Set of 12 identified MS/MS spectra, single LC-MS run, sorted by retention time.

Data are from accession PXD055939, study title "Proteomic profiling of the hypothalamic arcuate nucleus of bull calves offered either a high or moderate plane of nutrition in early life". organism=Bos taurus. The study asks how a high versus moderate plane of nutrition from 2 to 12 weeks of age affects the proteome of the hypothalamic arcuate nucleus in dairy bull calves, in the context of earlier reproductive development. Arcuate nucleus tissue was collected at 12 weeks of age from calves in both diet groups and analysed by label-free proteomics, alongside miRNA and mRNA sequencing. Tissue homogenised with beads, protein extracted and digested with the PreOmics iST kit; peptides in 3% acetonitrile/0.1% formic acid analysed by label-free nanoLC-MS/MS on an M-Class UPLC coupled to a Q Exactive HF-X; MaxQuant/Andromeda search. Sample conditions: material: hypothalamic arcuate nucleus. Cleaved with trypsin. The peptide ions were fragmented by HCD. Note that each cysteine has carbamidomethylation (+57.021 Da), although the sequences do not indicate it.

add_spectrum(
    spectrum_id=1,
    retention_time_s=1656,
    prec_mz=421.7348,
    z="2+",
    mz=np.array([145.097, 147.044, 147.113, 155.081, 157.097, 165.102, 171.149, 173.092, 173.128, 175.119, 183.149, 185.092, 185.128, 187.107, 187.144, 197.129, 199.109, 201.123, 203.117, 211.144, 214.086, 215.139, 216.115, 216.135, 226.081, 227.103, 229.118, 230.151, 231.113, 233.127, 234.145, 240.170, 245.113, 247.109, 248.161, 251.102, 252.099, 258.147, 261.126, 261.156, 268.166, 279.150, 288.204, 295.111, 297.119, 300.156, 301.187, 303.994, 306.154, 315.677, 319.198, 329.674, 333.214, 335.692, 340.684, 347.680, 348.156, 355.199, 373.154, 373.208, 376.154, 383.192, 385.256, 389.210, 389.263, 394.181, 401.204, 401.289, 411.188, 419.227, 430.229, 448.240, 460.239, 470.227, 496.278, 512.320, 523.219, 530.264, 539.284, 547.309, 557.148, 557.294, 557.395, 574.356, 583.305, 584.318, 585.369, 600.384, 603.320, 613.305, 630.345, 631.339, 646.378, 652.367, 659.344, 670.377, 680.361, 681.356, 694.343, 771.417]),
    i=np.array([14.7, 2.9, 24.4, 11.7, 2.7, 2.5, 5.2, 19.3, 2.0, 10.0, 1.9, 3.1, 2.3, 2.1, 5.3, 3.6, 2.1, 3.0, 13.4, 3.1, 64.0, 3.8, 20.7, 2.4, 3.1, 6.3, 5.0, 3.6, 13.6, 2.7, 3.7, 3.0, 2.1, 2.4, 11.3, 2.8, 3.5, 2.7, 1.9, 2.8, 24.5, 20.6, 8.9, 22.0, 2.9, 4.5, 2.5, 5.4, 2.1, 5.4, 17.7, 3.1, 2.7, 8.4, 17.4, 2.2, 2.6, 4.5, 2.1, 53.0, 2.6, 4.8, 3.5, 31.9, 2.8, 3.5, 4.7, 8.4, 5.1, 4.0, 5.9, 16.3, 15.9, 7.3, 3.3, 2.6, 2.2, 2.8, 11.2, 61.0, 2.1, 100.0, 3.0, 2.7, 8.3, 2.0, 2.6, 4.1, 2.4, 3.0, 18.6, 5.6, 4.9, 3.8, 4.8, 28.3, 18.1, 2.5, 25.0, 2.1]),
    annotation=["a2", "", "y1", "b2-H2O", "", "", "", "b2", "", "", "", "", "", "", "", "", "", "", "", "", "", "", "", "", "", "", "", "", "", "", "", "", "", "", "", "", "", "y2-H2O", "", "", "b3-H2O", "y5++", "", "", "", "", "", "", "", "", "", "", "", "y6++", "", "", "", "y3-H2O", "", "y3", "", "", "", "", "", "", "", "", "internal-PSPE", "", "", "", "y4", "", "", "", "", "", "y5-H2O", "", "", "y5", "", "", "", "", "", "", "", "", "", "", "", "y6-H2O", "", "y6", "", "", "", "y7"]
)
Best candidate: ATLPSPEK
Conf.: confident, 99%
Other contenders: none in contention
Calculated mass: 841.4545 Da
Precursor mass error: +0.6 ppm
Backbone bonds with an ion: 6 of 7
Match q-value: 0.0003
Residues whose order the peaks leave open: P6-E7
Likely co-fragmented peptide: FM(ox)VEATK (2+), giving 248.161 -> y2; 295.111 -> b2; 319.198 -> y3; 394.181 -> b3; 448.240 -> y4; 523.219 -> b4; 547.309 -> y5; 694.343 -> y6

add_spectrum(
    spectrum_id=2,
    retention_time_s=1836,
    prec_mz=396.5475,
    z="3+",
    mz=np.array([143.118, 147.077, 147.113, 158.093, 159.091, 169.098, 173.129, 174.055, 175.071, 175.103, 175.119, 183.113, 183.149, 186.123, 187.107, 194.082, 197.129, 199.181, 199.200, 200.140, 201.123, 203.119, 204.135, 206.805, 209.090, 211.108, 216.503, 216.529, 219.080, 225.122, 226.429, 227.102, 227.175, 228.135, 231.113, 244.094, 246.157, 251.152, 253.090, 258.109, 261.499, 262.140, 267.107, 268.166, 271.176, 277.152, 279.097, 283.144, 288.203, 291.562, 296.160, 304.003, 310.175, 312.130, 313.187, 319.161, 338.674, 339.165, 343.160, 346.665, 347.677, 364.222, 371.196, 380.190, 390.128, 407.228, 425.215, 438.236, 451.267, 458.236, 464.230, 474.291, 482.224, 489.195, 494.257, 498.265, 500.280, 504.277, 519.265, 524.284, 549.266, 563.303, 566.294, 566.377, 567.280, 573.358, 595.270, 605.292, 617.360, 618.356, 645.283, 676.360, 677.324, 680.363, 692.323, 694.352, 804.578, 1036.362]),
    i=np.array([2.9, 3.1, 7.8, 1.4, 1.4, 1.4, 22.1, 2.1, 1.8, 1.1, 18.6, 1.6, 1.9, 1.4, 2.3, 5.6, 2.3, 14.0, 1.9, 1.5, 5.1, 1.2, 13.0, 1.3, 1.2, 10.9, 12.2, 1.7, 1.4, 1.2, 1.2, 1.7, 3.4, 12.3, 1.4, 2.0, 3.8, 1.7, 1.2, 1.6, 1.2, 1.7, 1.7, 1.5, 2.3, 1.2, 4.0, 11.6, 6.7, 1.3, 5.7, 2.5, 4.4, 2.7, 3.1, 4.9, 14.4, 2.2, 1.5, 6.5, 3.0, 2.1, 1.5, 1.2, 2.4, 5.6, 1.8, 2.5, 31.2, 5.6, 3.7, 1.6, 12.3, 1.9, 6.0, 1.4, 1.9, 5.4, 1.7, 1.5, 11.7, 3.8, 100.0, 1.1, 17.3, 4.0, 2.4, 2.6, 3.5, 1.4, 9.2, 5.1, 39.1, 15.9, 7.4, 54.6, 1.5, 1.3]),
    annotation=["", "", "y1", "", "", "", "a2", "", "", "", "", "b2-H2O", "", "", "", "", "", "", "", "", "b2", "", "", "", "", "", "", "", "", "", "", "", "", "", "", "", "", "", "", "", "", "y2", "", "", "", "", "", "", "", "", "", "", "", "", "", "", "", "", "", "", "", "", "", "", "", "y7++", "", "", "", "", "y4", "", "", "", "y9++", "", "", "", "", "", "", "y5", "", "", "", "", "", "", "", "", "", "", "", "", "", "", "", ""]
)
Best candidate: SLSSHLVTTDK
Conf.: fairly confident, 90%
Other contenders: none in contention
Calculated mass: 1186.6194 Da
Precursor mass error: +1.1 ppm
Backbone bonds with an ion: 6 of 10
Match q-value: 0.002
Residues whose order the peaks leave open: S1-L2, H5-L6

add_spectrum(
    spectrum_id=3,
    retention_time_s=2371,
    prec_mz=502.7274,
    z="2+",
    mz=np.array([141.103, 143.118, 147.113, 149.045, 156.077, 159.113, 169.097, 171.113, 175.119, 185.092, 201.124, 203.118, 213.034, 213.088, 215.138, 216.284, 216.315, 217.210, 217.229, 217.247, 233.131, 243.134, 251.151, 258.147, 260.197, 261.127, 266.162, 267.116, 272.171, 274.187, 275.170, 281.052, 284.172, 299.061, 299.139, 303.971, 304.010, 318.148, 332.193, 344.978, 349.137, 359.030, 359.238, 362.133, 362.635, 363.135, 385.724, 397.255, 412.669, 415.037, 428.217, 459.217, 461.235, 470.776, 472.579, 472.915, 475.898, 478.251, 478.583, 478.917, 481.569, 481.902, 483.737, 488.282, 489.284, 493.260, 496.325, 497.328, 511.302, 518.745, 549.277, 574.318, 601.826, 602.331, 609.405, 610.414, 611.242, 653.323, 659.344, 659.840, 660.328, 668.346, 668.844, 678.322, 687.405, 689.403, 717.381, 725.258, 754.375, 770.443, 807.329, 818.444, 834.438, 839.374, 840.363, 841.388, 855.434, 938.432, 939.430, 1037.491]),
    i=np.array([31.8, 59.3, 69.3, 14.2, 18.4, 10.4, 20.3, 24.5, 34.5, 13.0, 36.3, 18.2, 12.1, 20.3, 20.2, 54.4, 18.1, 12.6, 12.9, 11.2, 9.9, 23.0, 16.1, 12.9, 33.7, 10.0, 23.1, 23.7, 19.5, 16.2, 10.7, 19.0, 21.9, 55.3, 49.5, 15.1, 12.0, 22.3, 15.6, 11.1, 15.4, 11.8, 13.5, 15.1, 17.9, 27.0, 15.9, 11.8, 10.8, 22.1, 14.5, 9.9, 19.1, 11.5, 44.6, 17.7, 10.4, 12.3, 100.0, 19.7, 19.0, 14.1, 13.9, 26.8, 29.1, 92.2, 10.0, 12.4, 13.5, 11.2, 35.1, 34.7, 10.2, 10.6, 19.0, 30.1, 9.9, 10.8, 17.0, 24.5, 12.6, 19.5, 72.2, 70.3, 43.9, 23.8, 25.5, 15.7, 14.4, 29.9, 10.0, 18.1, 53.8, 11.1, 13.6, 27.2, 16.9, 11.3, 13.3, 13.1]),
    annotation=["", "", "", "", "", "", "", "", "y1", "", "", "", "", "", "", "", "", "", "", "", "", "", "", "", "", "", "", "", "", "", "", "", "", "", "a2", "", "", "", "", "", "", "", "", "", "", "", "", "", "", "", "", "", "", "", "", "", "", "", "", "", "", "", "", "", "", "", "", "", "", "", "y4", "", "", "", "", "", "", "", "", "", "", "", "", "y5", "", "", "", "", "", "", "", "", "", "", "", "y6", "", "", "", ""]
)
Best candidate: YYESWTR
Conf.: fairly confident, 90%
Other contenders: none in contention
Calculated mass: 1003.4399 Da
Precursor mass error: +0.3 ppm
Backbone bonds with an ion: 4 of 6
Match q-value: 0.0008
Residues whose order the peaks leave open: S4-T6
Likely co-fragmented peptide: AVM(ox)LLEGQK (2+), giving 147.113 -> y1; 171.113 -> b2; 275.170 -> y2; 318.148 -> b3; 332.193 -> y3; 461.235 -> y4; 574.318 -> y5; 687.405 -> y6; 834.438 -> y7

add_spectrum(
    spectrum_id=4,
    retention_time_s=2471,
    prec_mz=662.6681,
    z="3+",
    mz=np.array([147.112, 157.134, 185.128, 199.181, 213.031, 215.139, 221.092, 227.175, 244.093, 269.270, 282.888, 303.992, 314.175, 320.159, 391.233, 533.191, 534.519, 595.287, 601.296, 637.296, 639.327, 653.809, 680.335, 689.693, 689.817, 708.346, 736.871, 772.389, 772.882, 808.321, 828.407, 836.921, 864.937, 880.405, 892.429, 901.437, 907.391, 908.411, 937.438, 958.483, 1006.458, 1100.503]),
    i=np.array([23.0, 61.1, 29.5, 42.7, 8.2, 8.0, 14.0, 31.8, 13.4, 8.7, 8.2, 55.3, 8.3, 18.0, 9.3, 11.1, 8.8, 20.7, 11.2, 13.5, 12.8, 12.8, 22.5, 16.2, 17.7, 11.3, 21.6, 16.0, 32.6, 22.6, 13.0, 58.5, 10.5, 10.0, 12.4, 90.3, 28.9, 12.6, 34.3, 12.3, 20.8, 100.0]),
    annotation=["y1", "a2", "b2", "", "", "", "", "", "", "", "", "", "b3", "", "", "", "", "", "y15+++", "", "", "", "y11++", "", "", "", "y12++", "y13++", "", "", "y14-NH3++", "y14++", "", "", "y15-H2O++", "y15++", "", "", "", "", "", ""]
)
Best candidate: ALEEALEAREEAERQNK
Conf.: fairly confident, 90%
Other contenders: none in contention
Calculated mass: 1984.9814 Da
Precursor mass error: +0.5 ppm
Backbone bonds with an ion: 6 of 16
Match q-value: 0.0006
Residues whose order the peaks leave open: A1-L2, E7-N16
Likely co-fragmented peptide: YGVVVCEADTGR (2+), giving 221.092 -> b2; 320.159 -> b3; 808.321 -> y7; 907.391 -> y8; 1006.458 -> y9

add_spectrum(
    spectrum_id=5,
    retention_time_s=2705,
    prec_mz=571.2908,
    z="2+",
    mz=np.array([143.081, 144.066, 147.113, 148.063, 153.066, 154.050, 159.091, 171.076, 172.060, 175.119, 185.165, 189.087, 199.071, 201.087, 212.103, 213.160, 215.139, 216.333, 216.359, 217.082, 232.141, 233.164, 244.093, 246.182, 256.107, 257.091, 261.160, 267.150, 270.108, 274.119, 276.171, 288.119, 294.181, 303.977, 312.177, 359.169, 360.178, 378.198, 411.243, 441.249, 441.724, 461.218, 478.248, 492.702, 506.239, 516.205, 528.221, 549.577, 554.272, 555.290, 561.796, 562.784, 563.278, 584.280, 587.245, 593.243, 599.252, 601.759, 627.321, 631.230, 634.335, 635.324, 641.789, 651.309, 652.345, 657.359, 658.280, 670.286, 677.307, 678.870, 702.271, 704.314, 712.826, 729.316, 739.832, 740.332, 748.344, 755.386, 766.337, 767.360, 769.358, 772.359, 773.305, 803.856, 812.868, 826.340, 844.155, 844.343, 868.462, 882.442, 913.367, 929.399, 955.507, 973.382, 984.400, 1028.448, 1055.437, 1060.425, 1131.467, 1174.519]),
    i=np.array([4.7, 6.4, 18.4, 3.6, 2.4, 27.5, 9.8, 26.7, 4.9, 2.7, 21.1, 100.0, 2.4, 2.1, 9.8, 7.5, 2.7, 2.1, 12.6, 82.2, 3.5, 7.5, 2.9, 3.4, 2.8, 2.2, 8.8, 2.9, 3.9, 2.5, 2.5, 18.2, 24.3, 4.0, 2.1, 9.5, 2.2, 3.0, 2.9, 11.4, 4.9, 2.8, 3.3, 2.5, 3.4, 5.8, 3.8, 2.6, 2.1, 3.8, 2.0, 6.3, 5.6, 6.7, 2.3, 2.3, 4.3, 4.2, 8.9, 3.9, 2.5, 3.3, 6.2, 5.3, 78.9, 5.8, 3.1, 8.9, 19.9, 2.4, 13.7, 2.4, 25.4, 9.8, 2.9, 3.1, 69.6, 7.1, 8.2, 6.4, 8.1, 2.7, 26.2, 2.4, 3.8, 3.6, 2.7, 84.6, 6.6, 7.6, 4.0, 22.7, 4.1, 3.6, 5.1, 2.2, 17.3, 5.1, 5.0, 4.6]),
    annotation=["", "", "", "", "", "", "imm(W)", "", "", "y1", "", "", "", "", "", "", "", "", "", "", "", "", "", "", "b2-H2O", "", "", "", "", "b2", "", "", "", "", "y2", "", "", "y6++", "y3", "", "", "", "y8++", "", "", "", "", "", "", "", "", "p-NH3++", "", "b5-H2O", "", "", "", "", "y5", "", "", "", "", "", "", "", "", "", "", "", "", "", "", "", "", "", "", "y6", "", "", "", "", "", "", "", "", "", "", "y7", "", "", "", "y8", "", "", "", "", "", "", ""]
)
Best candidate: WSLQSEVHR
Conf.: fairly confident, 90%
Other contenders: none in contention
Calculated mass: 1140.5676 Da
Precursor mass error: -0.5 ppm
Backbone bonds with an ion: 7 of 8
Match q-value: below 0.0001
Residues whose order the peaks leave open: S5-E6

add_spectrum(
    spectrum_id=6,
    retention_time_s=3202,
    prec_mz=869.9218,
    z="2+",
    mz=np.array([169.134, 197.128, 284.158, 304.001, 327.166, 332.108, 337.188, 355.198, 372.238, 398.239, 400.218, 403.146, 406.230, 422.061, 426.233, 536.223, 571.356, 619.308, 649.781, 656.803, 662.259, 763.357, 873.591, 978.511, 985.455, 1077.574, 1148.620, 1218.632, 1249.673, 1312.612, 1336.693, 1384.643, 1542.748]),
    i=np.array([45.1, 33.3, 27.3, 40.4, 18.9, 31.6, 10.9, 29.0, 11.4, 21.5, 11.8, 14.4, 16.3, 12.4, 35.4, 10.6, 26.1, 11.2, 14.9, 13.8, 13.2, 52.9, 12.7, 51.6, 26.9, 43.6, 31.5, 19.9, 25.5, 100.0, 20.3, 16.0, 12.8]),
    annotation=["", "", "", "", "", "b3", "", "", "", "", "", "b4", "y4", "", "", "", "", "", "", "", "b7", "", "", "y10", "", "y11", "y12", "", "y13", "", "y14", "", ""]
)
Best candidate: DTDASTAVETVTAASATK
Conf.: fairly confident, 90%
Other contenders: none in contention
Calculated mass: 1737.8269 Da
Precursor mass error: +1.3 ppm
Backbone bonds with an ion: 7 of 17
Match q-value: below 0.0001
Residues whose order the peaks leave open: D1-D3, E9-A14, S15-K18

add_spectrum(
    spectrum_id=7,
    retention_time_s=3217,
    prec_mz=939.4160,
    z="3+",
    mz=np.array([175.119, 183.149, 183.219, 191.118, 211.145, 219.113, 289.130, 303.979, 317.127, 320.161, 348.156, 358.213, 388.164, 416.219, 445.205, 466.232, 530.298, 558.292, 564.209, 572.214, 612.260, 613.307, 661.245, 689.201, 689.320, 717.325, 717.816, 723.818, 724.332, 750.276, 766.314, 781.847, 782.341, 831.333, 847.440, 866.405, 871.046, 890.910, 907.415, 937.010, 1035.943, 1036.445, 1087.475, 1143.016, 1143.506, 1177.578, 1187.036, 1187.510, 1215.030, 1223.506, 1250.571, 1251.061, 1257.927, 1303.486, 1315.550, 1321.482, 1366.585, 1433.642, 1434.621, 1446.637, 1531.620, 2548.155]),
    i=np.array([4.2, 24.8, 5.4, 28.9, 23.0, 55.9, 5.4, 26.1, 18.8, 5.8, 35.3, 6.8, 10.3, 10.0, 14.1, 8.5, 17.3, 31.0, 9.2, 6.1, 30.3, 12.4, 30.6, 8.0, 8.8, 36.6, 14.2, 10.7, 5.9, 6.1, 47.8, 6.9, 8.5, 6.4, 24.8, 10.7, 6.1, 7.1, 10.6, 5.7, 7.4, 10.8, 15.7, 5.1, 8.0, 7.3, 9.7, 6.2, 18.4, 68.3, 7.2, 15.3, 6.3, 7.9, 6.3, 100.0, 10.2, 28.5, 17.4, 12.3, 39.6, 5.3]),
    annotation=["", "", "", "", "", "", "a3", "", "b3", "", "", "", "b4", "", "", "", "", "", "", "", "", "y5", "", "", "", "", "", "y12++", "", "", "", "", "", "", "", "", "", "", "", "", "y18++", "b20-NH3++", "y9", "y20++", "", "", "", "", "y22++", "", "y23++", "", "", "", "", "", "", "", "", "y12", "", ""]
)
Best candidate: MGQAGSTISNSHAQPFDFPDDHQNSK
Conf.: fairly confident, 90%
Other contenders: none in contention
Calculated mass: 2815.2256 Da
Precursor mass error: +0.2 ppm
Backbone bonds with an ion: 7 of 25
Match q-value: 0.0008
Residues whose order the peaks leave open: M1-Q3, G5-S6, T7-I8, S9-Q14, P15-D17, F18-D21, H22-K26

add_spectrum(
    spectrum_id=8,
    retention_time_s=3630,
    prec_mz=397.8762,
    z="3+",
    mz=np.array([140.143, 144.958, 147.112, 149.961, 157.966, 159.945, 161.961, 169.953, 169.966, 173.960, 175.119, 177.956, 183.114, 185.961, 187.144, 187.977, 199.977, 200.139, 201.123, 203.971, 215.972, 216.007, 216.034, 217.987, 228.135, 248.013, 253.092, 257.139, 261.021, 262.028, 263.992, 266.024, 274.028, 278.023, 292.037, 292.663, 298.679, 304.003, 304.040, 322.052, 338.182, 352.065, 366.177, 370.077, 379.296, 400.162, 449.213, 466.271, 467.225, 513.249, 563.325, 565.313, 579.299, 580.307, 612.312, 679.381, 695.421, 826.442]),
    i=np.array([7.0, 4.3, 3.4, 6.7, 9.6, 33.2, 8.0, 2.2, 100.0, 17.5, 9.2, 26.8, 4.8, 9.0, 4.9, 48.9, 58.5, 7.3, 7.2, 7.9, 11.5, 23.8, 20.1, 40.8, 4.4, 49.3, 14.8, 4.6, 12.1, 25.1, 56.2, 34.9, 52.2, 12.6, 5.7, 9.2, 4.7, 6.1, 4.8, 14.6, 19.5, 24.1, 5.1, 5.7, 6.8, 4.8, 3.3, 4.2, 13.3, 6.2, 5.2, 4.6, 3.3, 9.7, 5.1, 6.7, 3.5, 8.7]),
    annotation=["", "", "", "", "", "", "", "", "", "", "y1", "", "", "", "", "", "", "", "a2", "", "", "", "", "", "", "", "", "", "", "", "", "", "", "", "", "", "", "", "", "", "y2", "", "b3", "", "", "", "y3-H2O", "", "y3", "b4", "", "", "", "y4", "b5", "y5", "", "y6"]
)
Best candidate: IDHFVLEYR
Conf.: fairly confident, 90%
Other contenders: none in contention
Calculated mass: 1190.6084 Da
Precursor mass error: -1.4 ppm
Backbone bonds with an ion: 6 of 8
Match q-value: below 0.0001
Residues whose order the peaks leave open: I1-H3

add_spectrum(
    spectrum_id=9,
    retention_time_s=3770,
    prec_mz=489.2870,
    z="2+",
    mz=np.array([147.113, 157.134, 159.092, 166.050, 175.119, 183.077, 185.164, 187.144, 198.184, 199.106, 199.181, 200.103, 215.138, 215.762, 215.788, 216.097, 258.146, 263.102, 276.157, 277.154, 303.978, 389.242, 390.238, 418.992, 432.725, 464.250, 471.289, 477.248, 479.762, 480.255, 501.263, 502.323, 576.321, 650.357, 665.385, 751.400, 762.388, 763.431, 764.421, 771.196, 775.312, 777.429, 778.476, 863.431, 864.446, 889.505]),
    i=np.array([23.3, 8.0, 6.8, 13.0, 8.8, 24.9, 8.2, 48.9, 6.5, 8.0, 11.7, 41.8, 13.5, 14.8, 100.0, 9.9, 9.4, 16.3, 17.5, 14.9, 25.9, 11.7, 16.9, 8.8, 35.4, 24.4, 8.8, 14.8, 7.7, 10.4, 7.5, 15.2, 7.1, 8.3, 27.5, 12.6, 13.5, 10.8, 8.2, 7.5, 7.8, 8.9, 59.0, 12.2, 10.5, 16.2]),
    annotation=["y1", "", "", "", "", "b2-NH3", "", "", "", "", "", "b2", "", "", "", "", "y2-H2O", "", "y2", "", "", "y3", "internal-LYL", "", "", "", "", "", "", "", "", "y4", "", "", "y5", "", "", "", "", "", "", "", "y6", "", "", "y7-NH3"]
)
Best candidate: AQLYLLEK
Conf.: confident, 99%
Other contenders: none in contention
Calculated mass: 976.5593 Da
Precursor mass error: +0.1 ppm
Backbone bonds with an ion: 6 of 7
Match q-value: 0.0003
Residues whose order the peaks leave open: A1-Q2

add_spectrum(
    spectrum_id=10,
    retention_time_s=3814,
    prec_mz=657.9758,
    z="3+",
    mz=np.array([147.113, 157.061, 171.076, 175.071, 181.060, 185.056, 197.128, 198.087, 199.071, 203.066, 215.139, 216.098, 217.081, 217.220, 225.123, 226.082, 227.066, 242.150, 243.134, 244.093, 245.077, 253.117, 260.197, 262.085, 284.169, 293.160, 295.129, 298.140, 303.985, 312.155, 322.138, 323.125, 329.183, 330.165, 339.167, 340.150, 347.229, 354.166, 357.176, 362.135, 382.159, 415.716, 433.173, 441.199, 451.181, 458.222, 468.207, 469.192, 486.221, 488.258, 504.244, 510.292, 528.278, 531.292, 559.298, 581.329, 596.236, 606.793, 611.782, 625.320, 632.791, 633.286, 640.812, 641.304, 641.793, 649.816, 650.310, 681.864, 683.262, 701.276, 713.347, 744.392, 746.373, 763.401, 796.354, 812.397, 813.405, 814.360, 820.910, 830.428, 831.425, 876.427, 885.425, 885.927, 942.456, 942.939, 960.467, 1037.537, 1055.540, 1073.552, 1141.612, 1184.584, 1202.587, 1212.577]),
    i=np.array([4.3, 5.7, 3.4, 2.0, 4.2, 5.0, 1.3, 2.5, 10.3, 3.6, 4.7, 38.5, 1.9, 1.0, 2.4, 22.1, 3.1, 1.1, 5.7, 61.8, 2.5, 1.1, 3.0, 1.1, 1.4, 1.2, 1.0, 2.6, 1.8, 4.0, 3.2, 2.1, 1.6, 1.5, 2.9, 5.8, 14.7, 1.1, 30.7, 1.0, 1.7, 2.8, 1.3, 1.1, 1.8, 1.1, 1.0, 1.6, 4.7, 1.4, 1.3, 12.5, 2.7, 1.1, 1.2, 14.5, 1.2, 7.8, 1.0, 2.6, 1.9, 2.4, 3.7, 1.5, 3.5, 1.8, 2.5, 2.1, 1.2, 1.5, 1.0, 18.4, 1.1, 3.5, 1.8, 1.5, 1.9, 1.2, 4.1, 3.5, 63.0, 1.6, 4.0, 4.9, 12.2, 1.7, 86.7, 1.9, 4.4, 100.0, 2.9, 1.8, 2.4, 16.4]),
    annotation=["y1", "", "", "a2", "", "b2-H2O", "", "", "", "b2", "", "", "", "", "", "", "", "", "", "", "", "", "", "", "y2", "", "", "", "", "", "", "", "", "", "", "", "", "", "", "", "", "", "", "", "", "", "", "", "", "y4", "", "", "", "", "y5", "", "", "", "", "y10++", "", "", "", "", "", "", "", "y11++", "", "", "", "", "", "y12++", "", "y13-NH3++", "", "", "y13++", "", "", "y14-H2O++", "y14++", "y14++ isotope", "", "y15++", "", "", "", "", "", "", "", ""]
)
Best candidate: SDEDYLYREELAGFHK
Conf.: fairly confident, 90%
Other contenders: none in contention
Calculated mass: 1970.9010 Da
Precursor mass error: +2.3 ppm
Backbone bonds with an ion: 10 of 15
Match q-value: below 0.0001
Residues whose order the peaks leave open: Y7-L11, G13-F14

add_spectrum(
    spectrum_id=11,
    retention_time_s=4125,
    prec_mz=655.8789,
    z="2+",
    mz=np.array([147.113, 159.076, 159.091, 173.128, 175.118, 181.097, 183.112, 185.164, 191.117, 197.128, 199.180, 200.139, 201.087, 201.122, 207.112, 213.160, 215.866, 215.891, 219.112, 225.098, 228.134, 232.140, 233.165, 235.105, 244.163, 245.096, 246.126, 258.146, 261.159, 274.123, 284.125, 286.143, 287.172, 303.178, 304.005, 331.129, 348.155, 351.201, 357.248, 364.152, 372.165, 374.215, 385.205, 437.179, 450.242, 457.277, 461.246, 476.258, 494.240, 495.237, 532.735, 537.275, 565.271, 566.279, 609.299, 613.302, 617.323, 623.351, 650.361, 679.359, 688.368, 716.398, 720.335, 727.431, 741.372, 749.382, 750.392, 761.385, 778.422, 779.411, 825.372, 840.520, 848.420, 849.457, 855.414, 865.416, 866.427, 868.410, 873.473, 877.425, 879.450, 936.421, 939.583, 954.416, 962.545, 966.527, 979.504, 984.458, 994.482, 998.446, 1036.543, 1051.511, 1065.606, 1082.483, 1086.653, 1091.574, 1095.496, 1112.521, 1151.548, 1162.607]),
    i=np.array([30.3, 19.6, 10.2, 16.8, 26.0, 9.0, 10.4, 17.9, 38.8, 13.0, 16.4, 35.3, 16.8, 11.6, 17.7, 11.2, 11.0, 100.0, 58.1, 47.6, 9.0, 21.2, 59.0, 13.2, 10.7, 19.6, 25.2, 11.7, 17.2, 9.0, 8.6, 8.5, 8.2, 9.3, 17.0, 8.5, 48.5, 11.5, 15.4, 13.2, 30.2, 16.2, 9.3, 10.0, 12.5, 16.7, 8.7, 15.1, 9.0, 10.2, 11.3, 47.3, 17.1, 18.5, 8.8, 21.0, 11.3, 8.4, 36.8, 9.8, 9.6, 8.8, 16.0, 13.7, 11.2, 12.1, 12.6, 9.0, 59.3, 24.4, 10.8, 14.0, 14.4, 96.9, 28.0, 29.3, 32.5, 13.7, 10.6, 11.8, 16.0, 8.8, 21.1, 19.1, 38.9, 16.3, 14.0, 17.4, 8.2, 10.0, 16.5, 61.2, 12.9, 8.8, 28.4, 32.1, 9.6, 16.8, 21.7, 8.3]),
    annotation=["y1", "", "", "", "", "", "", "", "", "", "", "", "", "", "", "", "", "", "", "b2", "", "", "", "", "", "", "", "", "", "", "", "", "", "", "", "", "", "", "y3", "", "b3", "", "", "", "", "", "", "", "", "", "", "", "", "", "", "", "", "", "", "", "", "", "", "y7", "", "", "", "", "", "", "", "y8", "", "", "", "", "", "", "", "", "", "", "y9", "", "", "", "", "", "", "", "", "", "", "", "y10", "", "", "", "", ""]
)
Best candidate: SHFVLIAGEPLK
Conf.: fairly confident, 90%
Other contenders: none in contention
Calculated mass: 1309.7394 Da
Precursor mass error: +2.9 ppm
Backbone bonds with an ion: 6 of 11
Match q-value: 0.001
Residues whose order the peaks leave open: S1-H2, I6-E9, P10-L11

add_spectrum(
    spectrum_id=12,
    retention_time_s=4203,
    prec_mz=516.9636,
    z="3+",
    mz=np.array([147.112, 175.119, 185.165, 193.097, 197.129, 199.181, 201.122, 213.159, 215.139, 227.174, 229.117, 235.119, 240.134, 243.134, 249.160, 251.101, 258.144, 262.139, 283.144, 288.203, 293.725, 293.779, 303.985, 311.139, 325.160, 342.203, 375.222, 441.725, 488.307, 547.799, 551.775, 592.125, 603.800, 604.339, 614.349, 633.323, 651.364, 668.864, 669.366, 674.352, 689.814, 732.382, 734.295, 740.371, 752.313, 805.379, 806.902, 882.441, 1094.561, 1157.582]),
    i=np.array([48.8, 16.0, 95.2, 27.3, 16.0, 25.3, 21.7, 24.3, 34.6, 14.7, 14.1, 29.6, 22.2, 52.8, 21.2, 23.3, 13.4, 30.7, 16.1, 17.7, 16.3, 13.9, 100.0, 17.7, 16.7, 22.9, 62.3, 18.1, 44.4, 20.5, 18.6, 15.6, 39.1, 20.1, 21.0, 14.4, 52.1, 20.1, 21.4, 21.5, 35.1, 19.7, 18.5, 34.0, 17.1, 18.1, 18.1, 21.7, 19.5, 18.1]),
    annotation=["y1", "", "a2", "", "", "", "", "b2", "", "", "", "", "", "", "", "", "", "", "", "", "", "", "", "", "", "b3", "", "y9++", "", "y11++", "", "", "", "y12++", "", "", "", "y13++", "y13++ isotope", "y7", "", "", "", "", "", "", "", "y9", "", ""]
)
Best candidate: LVELLVAHGADLNGK
Conf.: fairly confident, 90%
Other contenders: none in contention
Calculated mass: 1547.8671 Da
Precursor mass error: +1.2 ppm
Backbone bonds with an ion: 6 of 14
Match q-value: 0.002
Residues whose order the peaks leave open: L1-V2, L5-V6, A7-H8, G9-G14